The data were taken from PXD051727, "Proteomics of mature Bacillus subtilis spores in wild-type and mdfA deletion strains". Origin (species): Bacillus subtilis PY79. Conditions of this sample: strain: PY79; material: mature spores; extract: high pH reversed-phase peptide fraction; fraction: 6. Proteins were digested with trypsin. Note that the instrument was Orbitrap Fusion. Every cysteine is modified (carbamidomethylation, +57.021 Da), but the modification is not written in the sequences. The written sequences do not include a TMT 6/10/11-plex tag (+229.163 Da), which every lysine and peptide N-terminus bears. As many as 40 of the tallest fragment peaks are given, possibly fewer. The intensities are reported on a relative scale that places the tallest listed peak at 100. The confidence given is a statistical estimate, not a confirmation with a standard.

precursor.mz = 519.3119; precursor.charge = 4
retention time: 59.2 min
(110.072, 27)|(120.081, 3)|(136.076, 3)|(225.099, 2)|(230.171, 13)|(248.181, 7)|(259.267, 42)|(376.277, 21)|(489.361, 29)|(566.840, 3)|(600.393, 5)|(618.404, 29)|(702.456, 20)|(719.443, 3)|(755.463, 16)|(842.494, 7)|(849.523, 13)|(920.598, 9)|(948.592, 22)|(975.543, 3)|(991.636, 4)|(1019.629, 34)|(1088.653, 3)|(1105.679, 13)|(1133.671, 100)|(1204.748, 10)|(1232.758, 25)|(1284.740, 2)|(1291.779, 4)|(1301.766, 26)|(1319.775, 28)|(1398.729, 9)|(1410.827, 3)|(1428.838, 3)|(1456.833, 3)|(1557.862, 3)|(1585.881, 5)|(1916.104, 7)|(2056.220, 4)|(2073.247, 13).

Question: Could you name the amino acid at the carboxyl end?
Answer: Lysine, symbol K.

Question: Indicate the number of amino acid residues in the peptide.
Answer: 12 residues.

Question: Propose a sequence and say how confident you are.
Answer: KDFVANVSHELK
Confidence: very high

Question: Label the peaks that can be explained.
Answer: b6 (1133.671) | b5 (1019.629) | y2 (489.361) | y3 (618.404) | b8 (1319.775) | immonium H (110.072) | b8-H2O (1301.766) | b4 (948.592) | y1 (376.277) | b2 (702.456) | y4 (755.463) | b3 (849.523) | a6 (1105.679) | whole tag (230.171) | a4 (920.598) | y5 (842.494) | b10 (1585.881) | y3-H2O (600.393) | a5 (991.636) | a8 (1291.779) | immonium F (120.081) | a9 (1428.838) | b9 (1456.833) | internal-SH (225.099)

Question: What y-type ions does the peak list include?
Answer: y1, y2, y3, y4 and y5.

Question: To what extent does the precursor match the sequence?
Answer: A theoretical m/z of 519.3121 puts the error at -0.3 ppm.